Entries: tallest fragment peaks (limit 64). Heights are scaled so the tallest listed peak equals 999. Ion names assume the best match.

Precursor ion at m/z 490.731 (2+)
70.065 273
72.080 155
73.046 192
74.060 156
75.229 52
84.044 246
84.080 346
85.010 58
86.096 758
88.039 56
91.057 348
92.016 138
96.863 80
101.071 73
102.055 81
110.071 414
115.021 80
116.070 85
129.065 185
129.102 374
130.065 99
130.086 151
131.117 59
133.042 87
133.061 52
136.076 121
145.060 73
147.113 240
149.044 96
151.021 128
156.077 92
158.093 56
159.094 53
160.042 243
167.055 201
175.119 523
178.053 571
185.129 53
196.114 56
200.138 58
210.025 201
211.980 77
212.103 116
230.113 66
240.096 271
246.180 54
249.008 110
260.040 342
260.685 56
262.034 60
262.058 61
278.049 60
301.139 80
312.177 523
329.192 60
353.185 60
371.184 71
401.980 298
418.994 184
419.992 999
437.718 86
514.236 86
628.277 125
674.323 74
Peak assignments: {"175.12": "y1 +R", "312.18": "y2 +H", "514.24": "y4 +SD", "628.28": "y5 +N", "371.18": "y6²⁺ +L", "240.10": "b2 +[-17.0265]-QQ", "353.19": "b3 +L", "158.09": "y1-NH3", "84.04": "a1", "212.10": "a2", "86.10": "imm(L/I)", "88.04": "imm(D)", "101.07": "imm(Q)", "110.07": "imm(H)"}
Rank 1: [-17.0265]-QQLNSDHR - 98%
Elemental formula: C39H61N15O15
Theoretical neutral mass: 979.4472 Da
Bond coverage: 5 of 7
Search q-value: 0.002
From protein: Tektin-2 (Tekt2, Q922G7)
Location: 170-177
Protein's organism: Mus musculus

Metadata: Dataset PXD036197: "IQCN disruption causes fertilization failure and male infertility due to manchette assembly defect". The sample was prepared from Mus musculus. The study examines how loss of the IQ-motif protein IQCN causes sperm head defects and fertilization failure. Calmodulin was immunoprecipitated from testes of wild-type and Iqcn knockout mice (two per group) and co-precipitated proteins were quantified label-free by LC-MS to find calmodulin-binding proteins altered by IQCN loss. The sample was digested using trypsin. For these measurements the instrument was Q Exactive HF. Fragment peaks have been charge-reduced to 1+ wherever their charge could be determined.